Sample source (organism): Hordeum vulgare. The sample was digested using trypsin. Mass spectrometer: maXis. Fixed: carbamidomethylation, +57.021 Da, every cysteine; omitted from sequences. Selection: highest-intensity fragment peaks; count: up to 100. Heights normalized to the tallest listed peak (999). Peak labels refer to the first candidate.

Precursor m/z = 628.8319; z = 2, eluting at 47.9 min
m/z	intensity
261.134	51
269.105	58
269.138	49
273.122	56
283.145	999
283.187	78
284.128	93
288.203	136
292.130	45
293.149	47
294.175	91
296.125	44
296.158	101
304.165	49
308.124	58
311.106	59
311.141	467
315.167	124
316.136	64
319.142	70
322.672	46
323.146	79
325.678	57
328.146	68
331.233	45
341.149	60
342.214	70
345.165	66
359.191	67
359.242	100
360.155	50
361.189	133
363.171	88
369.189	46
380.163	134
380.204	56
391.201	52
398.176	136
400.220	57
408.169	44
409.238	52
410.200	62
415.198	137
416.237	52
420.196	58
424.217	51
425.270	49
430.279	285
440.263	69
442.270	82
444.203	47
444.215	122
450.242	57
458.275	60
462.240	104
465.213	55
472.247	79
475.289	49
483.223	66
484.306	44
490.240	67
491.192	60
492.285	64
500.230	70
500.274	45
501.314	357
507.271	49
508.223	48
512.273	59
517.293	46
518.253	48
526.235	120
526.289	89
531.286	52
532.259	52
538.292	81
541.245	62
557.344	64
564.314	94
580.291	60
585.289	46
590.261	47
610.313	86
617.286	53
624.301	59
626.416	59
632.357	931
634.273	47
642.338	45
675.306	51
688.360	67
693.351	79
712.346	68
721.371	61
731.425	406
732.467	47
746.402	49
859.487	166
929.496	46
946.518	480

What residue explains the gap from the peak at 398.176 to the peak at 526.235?
That is a gap of 128.059, so it matches glutamine (Q) (residue mass 128.059).

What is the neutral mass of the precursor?
It is 1255.649 Da, since (m/z − 1.00728) × 2 gives that value.

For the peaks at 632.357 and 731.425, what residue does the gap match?
A gap of 99.068 fits valine (V), residue mass 99.068.

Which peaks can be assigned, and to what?
288.203 [y(2) +LR], 359.242 [y(3) +A], 430.279 [y(4) +A], 501.314 [y(5) +A], 632.357 [y(6) +M], 731.425 [y(7) +V], 859.487 [y(8) +Q], 946.518 [y(9) +S], 311.141 [b(2) +YF], 398.176 [b(3) +S], 526.235 [b(4) +Q], 342.214 [y(3)-NH3], 929.496 [y(9)-NH3], 538.292 [y(10)-H2O++], 380.163 [b(3)-H2O], 508.223 [b(4)-H2O], 283.145 [a(2)], 315.167 [SQV internal], 363.171 [FSQ internal], 462.240 [FSQV internal]

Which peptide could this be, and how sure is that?
YFSQVMAAALR
ID confidence: 99%